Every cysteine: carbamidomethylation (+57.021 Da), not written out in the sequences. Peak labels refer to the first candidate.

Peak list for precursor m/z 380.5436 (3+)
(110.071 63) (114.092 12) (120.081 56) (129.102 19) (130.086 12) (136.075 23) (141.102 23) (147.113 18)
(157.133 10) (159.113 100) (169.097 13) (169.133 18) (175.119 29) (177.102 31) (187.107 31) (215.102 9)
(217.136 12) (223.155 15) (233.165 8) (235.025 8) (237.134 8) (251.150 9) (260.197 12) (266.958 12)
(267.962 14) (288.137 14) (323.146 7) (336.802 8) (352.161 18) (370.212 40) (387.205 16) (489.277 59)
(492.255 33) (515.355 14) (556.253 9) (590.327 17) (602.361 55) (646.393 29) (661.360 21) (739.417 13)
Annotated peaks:
110.071 → Imm-H
159.113 → a(2)
169.097 → b(2)-H2O
175.119 → y(1)
187.107 → b(2)
215.102 → internal-VD
223.155 → internal-HI-CO
237.134 → internal-VH
251.150 → internal-HI
352.161 → internal-DVH
370.212 → y(6)²⁺
489.277 → y(4)
602.361 → y(5)
739.417 → y(6)
Top hit: SVDVHISNIR
Probability correct: 99%
Next best: -
Modifications: none
Calculated mass: 1138.6095 Da
Matched intensity: 50%
Bond coverage: 5 of 9
Residues the ladder does not order: S1-V2, D3-V4, S7-I9

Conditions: The digest was prepared with trypsin. Acquisition: HCD on Q Exactive.